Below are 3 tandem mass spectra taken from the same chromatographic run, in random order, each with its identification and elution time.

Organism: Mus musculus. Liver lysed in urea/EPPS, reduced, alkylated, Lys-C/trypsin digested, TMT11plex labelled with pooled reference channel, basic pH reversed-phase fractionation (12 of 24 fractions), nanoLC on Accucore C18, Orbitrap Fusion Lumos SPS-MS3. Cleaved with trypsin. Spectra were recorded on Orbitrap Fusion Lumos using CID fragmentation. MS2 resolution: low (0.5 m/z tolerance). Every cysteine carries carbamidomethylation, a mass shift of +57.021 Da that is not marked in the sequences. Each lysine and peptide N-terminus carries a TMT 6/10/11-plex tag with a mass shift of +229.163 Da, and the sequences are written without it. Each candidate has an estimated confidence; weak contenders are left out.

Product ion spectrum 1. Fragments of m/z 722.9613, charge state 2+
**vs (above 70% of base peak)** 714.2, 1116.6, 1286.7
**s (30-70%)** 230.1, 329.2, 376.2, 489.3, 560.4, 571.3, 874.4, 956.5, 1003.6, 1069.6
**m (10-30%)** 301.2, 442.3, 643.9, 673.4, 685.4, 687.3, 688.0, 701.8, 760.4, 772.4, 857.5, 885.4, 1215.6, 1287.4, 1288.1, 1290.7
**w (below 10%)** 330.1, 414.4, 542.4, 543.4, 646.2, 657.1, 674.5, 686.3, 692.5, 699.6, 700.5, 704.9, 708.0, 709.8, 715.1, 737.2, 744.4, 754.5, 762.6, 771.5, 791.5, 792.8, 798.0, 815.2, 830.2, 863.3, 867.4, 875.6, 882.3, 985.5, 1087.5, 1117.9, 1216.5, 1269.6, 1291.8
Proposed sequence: VLENSLALK 0.99
Labelled peaks: [(376.2, "y1"), (489.3, "y2"), (560.4, "y3"), (673.4, "y4"), (760.4, "y5"), (874.4, "y6"), (1003.6, "y7"), (1116.6, "y8"), (329.2, "b1"), (442.3, "b2"), (571.3, "b3"), (685.4, "b4"), (772.4, "b5"), (885.4, "b6"), (956.5, "b7"), (1069.6, "b8"), (542.4, "y3-H2O"), (985.5, "y7-H2O"), (867.4, "b6-H2O"), (301.2, "a1"), (414.4, "a2"), (744.4, "a5"), (857.5, "y6-NH3 or a6"), (714.2, "parent-H2O++"), (674.5, "y4 iso1"), (686.3, "b4 iso1"), (875.6, "y6 iso1")]
tR = 50.0 min

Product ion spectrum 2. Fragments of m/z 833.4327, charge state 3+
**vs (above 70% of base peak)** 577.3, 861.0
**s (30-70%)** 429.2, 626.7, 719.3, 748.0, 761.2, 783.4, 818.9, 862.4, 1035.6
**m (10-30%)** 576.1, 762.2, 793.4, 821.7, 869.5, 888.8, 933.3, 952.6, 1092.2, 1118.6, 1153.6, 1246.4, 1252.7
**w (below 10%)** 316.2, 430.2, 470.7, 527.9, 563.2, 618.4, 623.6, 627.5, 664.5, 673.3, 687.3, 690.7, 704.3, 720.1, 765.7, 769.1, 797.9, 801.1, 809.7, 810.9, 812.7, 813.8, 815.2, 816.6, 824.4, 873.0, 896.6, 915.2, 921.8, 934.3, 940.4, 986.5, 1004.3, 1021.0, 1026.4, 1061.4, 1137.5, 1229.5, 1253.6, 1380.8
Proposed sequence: AGAPPGLFNVVQGGAATGQFLCH 0.99
Labelled peaks: [(576.1, "y4"), (704.3, "y5"), (761.2, "y6"), (862.4, "y7"), (933.3, "y8"), (1004.3, "y9"), (1061.4, "y10"), (1246.4, "y12"), (623.6, "y12++"), (673.3, "y13++"), (429.2, "b3"), (793.4, "b7"), (940.4, "b8"), (1153.6, "b10"), (577.3, "b10++"), (1252.7, "b11"), (626.7, "b11++"), (1380.8, "b12"), (690.7, "b12++"), (719.3, "b13++"), (748.0, "b14++"), (783.4, "b15++"), (818.9, "b16++"), (869.5, "b17++"), (1092.2, "b21++"), (687.3, "y5-NH3"), (915.2, "y8-H2O"), (986.5, "y9-H2O"), (888.8, "b18-H2O++"), (1035.6, "y20++ or b20++"), (430.2, "b3 iso1"), (762.2, "y6 iso1"), (934.3, "y8 iso1"), (1253.6, "b11 iso1")]
tR = 96.3 min

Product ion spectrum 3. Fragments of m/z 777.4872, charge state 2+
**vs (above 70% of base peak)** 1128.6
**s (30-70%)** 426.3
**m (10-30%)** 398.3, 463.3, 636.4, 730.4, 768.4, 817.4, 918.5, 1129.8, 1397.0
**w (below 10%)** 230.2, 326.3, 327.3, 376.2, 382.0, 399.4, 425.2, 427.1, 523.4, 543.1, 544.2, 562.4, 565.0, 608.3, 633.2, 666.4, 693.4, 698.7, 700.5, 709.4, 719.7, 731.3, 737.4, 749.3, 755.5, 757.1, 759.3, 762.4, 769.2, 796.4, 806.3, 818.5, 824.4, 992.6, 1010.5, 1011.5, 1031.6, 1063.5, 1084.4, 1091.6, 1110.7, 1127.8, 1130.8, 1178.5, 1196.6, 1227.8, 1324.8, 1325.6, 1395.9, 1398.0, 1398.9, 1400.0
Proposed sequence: PVPITSPAVSK 0.99
Labelled peaks: [(376.2, "y1"), (463.3, "y2"), (562.4, "y3"), (730.4, "y5"), (817.4, "y6"), (918.5, "y7"), (1031.6, "y8"), (1128.6, "y9"), (565.0, "y9++"), (1227.8, "y10"), (426.3, "b2"), (636.4, "b4"), (737.4, "b5"), (824.4, "b6"), (992.6, "b8"), (1091.6, "b9"), (1178.5, "b10"), (1110.7, "y9-H2O"), (806.3, "b6-H2O"), (398.3, "a2"), (608.3, "a4"), (796.4, "a6"), (768.4, "parent-H2O++"), (427.1, "b2 iso1"), (731.3, "y5 iso1"), (818.5, "y6 iso1"), (1129.8, "y9 iso1")]
tR = 33.8 min